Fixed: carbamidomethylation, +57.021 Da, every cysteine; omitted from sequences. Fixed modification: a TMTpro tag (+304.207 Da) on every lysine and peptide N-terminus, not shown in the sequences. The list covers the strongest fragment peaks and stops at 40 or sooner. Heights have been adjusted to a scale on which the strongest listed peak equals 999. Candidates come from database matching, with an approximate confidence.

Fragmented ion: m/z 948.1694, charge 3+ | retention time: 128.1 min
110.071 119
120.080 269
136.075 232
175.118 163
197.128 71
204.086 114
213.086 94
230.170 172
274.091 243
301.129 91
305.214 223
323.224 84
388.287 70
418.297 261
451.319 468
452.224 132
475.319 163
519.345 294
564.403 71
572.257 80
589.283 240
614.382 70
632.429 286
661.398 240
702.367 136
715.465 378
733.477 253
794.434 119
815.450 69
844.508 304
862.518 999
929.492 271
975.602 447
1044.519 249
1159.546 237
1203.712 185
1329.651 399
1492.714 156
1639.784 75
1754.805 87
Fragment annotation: 110.071 = imm(H); 120.080 = imm(F); 136.075 = imm(Y); 175.118 = y1; 301.129 = HY internal; 305.214 = tag ion; 418.297 = b1; 452.224 = y3; 519.345 = b2; 572.257 = y4-NH3; 589.283 = y4; 632.429 = b3; 702.367 = y5; 715.465 = b4-H2O; 733.477 = b4; 815.450 = y6; 844.508 = b5-H2O; 862.518 = b5; 929.492 = y7; 975.602 = b6; 1044.519 = y8; 1159.546 = y9; 1203.712 = b8; 1329.651 = y11; 1492.714 = y12; 1639.784 = y13; 1754.805 = y14
Sequence: LTLTELIDFYGIDDNLLHYNR (prob. 0.99)
Elemental formula: C124[13C]7H201N29[15N]2O39
Theoretical neutral mass: 2841.4874 Da
Precursor error: -0.3 ppm
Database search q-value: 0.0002
Protein: Swi5-dependent recombination DNA repair protein 1 homolog (Sfr1, Q8BP27)
Protein positions: 291-311
Neutral mass: 2841.486 Da
Stretches of unproven order: G11-I12, Y19-N20

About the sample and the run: This sample is of Mus musculus origin. The sample: material: chondrocytes; extract: total protein (unenriched); fraction: 01. The peptides result from digestion with trypsin. Spectrometer: Orbitrap Fusion Lumos.